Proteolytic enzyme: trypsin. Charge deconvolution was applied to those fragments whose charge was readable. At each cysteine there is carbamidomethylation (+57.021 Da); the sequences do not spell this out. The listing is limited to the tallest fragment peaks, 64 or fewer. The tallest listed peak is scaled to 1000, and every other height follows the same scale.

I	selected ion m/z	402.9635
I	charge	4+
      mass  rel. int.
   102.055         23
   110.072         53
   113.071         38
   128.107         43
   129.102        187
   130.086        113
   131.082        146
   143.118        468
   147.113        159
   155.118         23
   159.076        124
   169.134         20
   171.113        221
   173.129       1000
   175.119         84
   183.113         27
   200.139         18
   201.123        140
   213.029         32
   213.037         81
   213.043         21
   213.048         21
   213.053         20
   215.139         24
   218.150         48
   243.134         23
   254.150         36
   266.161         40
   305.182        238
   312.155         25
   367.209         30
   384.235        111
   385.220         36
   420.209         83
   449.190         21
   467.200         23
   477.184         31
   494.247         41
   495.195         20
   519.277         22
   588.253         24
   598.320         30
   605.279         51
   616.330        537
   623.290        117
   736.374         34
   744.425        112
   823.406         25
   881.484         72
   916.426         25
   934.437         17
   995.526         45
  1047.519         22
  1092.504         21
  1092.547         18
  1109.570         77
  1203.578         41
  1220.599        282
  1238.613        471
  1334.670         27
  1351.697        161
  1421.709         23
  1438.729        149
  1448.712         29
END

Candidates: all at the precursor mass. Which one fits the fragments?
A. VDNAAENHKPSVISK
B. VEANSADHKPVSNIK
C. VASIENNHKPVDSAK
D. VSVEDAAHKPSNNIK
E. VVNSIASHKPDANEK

Which one? C, VASIENNHKPVDSAK.

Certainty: almost certain
What each peak is: 616.33: y6, 1238.61: y11, 143.12: a2, 1220.60: y11-H2O, 305.18: y3, 171.11: b2, 129.10: y1-H2O, 1351.70: y12, 147.11: y1, 1438.73: y13, 131.08: int. AS-CO, 201.12: y2-NH3, 159.08: int. AS, 130.09: y1-NH3, 744.43: y7, 420.21: y4, 1109.57: y10, 881.48: y8, 110.07: immonium H, 218.15: y2, 995.53: y9, 494.25: int. NNHK, 266.16: int. HK, 598.32: y6-H2O, 1334.67: y12-NH3, 312.16: int. PVD, 215.14: int. IE-CO, 1421.71: y13-NH3, 102.06: immonium E, 243.13: int. IE, 519.28: y5, 495.20: int. ENNH, 1092.55: y10-NH3, 200.14: y2-H2O